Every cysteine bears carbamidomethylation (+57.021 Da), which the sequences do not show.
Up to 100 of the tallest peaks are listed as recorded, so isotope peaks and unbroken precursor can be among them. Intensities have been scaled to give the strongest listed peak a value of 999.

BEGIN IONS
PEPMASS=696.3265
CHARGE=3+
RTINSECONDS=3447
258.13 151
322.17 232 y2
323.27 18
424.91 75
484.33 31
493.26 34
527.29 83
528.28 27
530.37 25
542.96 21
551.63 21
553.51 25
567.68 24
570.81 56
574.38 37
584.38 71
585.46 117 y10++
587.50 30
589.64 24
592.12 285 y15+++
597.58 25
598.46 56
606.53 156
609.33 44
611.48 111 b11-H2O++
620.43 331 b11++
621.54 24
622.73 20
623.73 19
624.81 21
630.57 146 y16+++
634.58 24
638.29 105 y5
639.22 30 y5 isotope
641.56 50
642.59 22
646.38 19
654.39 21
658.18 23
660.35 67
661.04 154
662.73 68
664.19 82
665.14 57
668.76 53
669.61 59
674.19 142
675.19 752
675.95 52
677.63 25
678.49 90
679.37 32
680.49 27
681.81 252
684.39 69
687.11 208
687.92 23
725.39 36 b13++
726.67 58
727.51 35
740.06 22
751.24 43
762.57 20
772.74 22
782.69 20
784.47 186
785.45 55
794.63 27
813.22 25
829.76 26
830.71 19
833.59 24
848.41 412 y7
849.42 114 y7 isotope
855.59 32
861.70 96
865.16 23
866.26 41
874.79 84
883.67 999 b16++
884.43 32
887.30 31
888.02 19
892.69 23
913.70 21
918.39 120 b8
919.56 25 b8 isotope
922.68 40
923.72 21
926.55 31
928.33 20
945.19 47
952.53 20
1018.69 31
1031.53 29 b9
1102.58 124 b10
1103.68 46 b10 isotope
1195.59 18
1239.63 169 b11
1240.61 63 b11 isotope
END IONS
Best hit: TPDGEFRDIAHPINSDM(ox)R [high, 99%]
PTMs: oxidation on M17
Molecular formula: C87H135N27O31S
Theoretical neutral mass: 2085.9538 Da
Error: +1.9 ppm
Protein: Putative septation protein SpoVG (spoVG, A6QEF1)
Residues: 52-69
Order not fixed by the main ion series: T1-P2, G4-D8, P12-I13, N14-D16, M17-R18

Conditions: Sampled organism(s): Staphylococcus aureus subsp. aureus str. Newman. Sample details: strain: Newman; material: cells; medium: chemically defined medium without methionine; treatment: methionine addition after methionine deprivation; dose: 10 mM methionine; time: 60 min after methionine addition; method: Orbitrap Elite, label-free. The protease here was trypsin. How were the ions fragmented? By CID. MS2 resolution: low (0.5 m/z tolerance).